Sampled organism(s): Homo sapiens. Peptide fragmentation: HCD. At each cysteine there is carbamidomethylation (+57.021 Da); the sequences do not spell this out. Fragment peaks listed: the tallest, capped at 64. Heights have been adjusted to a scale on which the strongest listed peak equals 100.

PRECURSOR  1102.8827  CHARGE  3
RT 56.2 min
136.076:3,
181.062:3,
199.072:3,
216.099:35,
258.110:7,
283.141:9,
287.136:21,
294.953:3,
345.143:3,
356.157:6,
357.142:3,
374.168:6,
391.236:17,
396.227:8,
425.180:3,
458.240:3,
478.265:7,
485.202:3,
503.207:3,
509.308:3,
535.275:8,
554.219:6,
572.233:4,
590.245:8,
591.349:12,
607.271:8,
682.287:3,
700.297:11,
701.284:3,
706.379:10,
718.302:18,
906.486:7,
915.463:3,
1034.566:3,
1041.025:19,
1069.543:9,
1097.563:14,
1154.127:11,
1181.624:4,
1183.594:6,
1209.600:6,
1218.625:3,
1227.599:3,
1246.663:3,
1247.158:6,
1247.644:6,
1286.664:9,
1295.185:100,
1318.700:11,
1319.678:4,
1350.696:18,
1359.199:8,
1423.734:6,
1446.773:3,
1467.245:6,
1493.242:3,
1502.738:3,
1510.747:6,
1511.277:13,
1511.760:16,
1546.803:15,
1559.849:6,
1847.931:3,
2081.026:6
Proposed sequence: SQASSEQPGQLISFSEALQHFQTVDLSPFK
Conf.: 99%
Modified residues: none; Formula: C147H224N38O49; Monoisotopic mass: 3305.6204 Da; Precursor error: +1.8 ppm; Explained intensity: 77%; Cleavages seen: 19 of 29; Protein match: ELMO domain-containing protein 3 (ELMOD3, Q96FG2); Species: Homo sapiens; Precursor neutral mass: 3305.626 Da
Peak labels: y23 2+ at 1295.185; b2 at 216.099; b3 at 287.136; y18 2+ at 1041.025; b7 at 718.302; y24-NH3 2+ at 1350.696; y3 at 391.236; y19 2+ at 1097.563; y5 at 591.349; y11 at 1318.700; b7-H2O at 700.297; y20 2+ at 1154.127; y6 at 706.379; int. QPG at 283.141; y23-NH3 2+ at 1286.664; b6 at 590.245; y24 2+ at 1359.199; int. PGQL at 396.227; y4 at 478.265; int. EQ at 258.110; y8 at 906.486; y22 2+ M+1 at 1247.158; y26 2+ at 1467.245; y18 at 2081.026; b4 at 374.168; y27 2+ at 1510.747; b4-H2O at 356.157; y25 2+ at 1423.734; y21-NH3 2+ at 1209.600; y13 at 1559.849; b6-H2O at 572.233; y10 at 1181.624; b2-NH3 at 199.072; int. PGQLI at 509.308; y16-NH3 2+ at 915.463; y22 2+ at 1246.663; y9 at 1034.566; b4-NH3 at 357.142; b7-NH3 at 701.284; int. SEQ at 345.143